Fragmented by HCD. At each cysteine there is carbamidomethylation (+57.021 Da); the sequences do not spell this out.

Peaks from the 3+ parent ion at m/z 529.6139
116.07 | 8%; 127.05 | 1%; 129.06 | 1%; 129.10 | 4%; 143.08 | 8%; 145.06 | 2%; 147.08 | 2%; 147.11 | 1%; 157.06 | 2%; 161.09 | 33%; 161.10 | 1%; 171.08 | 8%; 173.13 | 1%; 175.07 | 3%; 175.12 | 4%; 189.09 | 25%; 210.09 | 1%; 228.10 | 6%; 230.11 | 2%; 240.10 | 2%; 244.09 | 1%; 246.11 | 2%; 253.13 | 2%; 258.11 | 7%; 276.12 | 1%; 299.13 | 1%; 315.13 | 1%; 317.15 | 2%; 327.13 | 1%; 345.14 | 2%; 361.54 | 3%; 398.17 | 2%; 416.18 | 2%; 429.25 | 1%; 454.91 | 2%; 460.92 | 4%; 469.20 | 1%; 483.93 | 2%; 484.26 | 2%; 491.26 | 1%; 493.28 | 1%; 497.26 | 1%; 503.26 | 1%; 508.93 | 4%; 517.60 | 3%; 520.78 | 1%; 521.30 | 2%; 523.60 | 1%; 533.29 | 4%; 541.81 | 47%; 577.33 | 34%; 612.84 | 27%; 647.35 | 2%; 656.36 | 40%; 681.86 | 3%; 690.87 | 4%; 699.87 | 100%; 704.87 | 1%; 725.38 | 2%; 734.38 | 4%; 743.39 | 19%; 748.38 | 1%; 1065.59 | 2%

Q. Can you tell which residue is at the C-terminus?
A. Arginine, i.e. R.

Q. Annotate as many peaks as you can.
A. 175.12 = y1 +R, 491.26 = y4 +STQ, 429.25 = y7++ +RPI, 493.28 = y8++ +Q, 541.81 = y9++ +P, 577.33 = y10++ +A, 612.84 = y11++ +A, 656.36 = y12++ +S, 699.87 = y13++ +S, 743.39 = y14++ +S, 189.09 = b2 +TS, 276.12 = b3 +S, 1065.59 = y9-NH3, 533.29 = y9-NH3++, 647.35 = y12-H2O++, 690.87 = y13-H2O++, 734.38 = y14-H2O++, 171.08 = b2-H2O, 258.11 = b3-H2O, 345.14 = b4-H2O, 416.18 = b5-H2O, 161.09 = a2, 523.60 = precursor-H2O+++, 143.08 = int(AA), 147.08 = int(SS-CO), 157.06 = int(SS-H2O), 175.07 = int(SS), 228.10 = int(SSA-H2O), 230.11 = int(TQ), 246.11 = int(SSA), 299.13 = int(STQ-H2O), 317.15 = int(STQ)

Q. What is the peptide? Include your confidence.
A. TSSSAAPQRPISTQR, probability 0.99

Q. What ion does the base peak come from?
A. The ion observed at m/z 699.87 is y13++. It represents the last 13 residues (SSAAPQRPISTQR), charge 2+.